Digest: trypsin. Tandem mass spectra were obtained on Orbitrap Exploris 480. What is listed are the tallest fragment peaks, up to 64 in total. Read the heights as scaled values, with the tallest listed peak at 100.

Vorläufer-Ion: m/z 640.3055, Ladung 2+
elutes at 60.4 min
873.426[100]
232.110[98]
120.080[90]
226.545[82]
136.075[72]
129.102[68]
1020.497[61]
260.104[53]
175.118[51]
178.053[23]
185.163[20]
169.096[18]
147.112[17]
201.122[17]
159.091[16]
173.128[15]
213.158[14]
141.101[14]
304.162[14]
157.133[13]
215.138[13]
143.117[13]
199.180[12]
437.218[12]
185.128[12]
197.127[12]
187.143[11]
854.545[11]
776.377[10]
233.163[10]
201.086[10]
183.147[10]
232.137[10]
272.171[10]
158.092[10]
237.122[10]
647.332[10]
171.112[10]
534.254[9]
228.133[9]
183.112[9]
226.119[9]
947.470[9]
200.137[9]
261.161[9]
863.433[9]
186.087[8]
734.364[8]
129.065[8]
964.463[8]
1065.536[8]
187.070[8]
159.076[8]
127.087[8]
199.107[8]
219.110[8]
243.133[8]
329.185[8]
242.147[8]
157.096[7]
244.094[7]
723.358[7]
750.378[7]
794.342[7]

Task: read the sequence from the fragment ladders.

Taking the precursor at m/z 640.3055 with its charge of 2+, we get a neutral mass of 1278.596 Da.

y series from the C-terminal end, starting value H2O + H+ (19.018):
y1 175.118: +156.100 = R
y2 304.162: +129.044 = E
y4 534.254: +230.092 = possibly E + T, or M + V (order not shown)
y5 647.332: +113.078 = L/I
y6 776.377: +129.045 = E
y7 873.426: +97.049 = P
y8 1020.497: +147.071 = F
What is left from the last y ion to MH+: 259.11 = possibly C(+57.02) + V, or M + Q (order not shown)

The steps fix (259.11 Da)FPEL(230.092 Da)ER, where a mass stands for residues that they leave open. L = Leu or Ile.

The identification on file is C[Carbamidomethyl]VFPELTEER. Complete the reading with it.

C[Carbamidomethyl]V accounts for the 259.11 gap (calc. 259.099).
TE accounts for the 230.092 gap (calc. 230.090).
Whole peptide: calculated 1278.591 Da, measured 1278.596.

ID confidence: 99%
Annotated peaks:
175.118: y1
304.162: y2
534.254: y4
647.332: y5
776.377: y6
873.426: y7
437.218: y7²⁺
1020.497: y8
260.104: b2
158.092: y1-NH3
232.110: a2
187.143: internal-LT-CO
197.127: internal-LT-H2O
215.138: internal-LT
243.133: internal-EL
120.080: imm. F